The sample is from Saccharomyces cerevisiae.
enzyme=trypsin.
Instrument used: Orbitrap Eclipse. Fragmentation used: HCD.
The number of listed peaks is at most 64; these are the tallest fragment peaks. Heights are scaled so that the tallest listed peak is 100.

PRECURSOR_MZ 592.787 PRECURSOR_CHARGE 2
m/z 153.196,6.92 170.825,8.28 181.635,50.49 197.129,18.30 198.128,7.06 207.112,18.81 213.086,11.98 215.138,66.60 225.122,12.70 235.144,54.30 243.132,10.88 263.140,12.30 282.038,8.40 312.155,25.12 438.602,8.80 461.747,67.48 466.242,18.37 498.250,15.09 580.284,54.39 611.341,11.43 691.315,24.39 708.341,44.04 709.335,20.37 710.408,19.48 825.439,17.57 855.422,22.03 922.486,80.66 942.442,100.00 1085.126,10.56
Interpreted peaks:
466.242 → y4
580.284 → y5 +N
708.341 → y6 +Q
855.422 → y7 +F
942.442 → y8 +S
243.132 → b2 +EI
691.315 → y6-NH3
225.122 → b2-H2O
312.155 → b3-H2O
215.138 → a2
Leading candidate: EISFQNSFGR - 0.99
Calculated monoisotopic mass: 1183.5622 Da | Bonds covered: 5 of 9 | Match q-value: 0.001 | Organism: Saccharomyces cerevisiae | Observed mass: 1183.559 Da